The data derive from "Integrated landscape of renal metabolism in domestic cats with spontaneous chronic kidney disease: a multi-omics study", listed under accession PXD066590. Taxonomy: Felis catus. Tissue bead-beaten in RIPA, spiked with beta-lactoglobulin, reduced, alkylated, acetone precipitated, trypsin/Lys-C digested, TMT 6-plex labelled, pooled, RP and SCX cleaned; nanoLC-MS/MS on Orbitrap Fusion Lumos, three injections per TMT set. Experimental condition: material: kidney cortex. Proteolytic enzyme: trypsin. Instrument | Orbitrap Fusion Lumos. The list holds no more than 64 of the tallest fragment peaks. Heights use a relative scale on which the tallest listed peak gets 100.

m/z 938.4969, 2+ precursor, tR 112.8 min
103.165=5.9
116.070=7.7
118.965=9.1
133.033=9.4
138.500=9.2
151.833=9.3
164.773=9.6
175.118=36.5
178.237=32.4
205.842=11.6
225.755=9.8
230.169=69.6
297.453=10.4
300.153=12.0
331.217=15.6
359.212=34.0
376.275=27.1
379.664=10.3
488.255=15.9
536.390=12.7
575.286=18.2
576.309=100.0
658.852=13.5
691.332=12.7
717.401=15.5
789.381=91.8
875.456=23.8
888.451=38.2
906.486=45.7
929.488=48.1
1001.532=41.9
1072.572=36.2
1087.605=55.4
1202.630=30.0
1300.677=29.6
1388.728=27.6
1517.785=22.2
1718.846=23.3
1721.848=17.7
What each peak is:
* 175.118 = y1 +R
* 576.309 = y5
* 691.332 = y6 +D
* 875.456 = y8 +AI
* 1087.605 = y10 +VL
* 1202.630 = y11 +D
* 1388.728 = y13 +SV
* 1517.785 = y14 +E
* 359.212 = b1 +[TMT6plex]-E
* 488.255 = b2 +E
* 575.286 = b3 +S
* 789.381 = b5 +VD
* 888.451 = b6 +V
* 1001.532 = b7 +L
* 1072.572 = b8 +A
* 1300.677 = b10 +ID
* 331.217 = a1
* 929.488 = precursor-H2O^2
* 300.153 = internal-AID
* 230.169 = cleaved tag
Assignment: [TMT6plex]-EESVDVLAIDNTSVR
How sure: 0.99
Could also be: none
Modifications: a TMT 6/10/11-plex tag on the N-terminus; Calculated mass: 1874.9788 Da; Mass error: +0.2 ppm; Intensity explained: 72%; Species: Felis catus; Residues the ladder does not order: N11-V14